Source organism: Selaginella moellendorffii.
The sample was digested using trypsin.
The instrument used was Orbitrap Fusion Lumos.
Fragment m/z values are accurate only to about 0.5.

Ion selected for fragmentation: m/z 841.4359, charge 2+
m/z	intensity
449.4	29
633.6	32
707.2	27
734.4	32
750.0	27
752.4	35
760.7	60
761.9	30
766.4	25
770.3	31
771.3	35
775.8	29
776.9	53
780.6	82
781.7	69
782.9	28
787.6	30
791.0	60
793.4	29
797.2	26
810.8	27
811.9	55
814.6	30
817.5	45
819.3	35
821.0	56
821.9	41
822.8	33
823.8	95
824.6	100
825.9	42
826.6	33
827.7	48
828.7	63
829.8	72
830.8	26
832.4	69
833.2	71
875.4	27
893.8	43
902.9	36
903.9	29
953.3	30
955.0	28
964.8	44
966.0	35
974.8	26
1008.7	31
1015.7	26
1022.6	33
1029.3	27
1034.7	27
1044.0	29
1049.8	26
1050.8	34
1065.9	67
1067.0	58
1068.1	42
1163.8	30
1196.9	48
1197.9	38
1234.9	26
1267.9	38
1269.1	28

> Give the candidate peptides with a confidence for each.
WDIAMTAIFLASSAGK (confidence 0.99)

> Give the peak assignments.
{"y(5)+": 449.4, "y(7)+": 633.6, "y(8)+": 780.6, "y(9)+": 893.8, "y(10)+": 964.8, "y(11)+": 1065.9, "y(12)+": 1196.9, "y(13)+": 1267.9, "b(9)+": 1049.8, "precursor-H2O++": 832.4, "y(12)+ isotope": 1197.9, "y(13)+ isotope": 1269.1}

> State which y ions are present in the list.
y5, y7, y8, y9, y10, y11, y12 and y13.

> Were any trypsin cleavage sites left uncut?
No missed cleavages.